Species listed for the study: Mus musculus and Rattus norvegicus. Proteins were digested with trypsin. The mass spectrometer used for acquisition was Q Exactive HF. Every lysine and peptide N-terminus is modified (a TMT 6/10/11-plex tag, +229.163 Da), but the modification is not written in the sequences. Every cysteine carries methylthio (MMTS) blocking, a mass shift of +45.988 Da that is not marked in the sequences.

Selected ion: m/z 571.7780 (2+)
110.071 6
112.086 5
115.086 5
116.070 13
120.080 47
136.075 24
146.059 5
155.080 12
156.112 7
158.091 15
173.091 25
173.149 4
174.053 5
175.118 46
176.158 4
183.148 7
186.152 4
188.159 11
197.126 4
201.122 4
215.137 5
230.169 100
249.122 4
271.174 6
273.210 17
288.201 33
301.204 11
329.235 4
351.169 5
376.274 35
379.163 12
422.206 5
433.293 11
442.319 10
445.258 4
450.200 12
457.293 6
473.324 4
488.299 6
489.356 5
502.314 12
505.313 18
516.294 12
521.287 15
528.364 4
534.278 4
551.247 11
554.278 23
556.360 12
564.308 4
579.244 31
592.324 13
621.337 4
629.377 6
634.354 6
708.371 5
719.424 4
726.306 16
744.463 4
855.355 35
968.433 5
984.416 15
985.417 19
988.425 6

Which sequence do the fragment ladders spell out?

At charge 2+, a precursor m/z of 571.7780 gives a neutral mass of 1141.541 Da.

We read the y series from the C-terminus, starting from water plus a proton (19.018):
y1 175.118: +156.100 = R
y2 288.201: +113.083 = L/I
y4 564.308: +276.107 = tentatively E + F, order unknown
Difference between MH+ and the last y ion: 578.24 = residues not identified by this step

Beginning at a proton (1.007), read the b ions from the N-terminus:
b1 379.163: +378.156 = C(+45.99) with the terminal +229.16
b2 450.200: +71.037 = A
b3 579.244: +129.044 = E
b4 726.306: +147.062 = F
b5 855.355: +129.049 = E
b6 968.433: +113.078 = L/I
Going from the last b ion to the whole peptide (MH+ minus water): 156.11 = R

So the match is CAEFELR, and its mass works out to 1141.546 Da. The steps do not tell L from I, so the letters chosen there are not shown by the ladders.

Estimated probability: 95%
Fragment matches:
Imm-R-NH3: 112.086
Imm-F: 120.080
y1-NH3: 158.091
y1: 175.118
whole tag: 230.169
y2-NH3: 271.174
y2: 288.201
a1: 351.169
b1: 379.163
a2: 422.206
b2: 450.200
a3: 551.247
y4: 564.308
b3: 579.244
b4: 726.306
b5: 855.355
b6: 968.433